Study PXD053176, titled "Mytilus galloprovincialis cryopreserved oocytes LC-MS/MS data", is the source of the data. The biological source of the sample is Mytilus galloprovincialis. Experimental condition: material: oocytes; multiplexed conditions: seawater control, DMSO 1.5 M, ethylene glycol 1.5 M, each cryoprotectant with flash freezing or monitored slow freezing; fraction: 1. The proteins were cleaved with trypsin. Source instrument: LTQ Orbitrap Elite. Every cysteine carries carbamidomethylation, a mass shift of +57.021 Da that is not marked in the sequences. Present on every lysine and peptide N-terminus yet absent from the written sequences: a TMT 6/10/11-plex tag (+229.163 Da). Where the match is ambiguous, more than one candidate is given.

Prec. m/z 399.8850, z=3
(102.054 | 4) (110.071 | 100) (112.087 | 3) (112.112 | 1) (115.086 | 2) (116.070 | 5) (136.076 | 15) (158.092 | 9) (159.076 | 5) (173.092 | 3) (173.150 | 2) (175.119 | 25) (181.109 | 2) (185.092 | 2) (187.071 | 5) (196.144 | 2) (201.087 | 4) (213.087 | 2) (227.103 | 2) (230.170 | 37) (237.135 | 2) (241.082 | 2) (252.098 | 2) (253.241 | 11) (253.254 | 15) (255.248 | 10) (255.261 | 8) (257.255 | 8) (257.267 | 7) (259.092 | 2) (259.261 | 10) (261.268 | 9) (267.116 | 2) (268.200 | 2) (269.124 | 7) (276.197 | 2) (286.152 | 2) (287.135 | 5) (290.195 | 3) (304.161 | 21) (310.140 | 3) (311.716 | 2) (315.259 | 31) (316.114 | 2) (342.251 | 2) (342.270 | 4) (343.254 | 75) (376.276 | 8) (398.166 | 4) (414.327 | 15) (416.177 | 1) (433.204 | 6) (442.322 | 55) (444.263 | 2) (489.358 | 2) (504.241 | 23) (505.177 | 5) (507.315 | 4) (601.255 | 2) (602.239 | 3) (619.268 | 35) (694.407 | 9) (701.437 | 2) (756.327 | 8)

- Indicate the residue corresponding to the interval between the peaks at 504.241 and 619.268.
  The difference is 115.027, which corresponds to aspartate (D), residue mass 115.027.

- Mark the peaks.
  102.054 (immonium E) | 110.071 (immonium H) | 112.087 (immonium R-NH3) | 158.092 (y1-NH3+) | 159.076 (int DA-CO) | 173.092 (int AE-CO) | 175.119 (y1+) | 187.071 (int DA) | 201.087 (int AE) | 230.170 (cleaved tag) | 237.135 (int VH) | 241.082 (int EE-H2O) | 259.092 (int EE) | 286.152 (y2-H2O+) | 287.135 (y2-NH3+) | 290.195 (b3++) | 304.161 (y2+) | 310.140 (y5++) | 315.259 (a1+) | 316.114 (int DAE) | 343.254 (b1+) | 414.327 (a2+) | 416.177 (y3-NH3+) | 433.204 (y3+) | 442.322 (b2+) | 504.241 (y4+) | 601.255 (y5-H2O+) | 602.239 (y5-NH3+) | 619.268 (y5+) | 694.407 (b4+) | 756.327 (y6+)

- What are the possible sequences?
  LVHDAEER (confidence 0.99)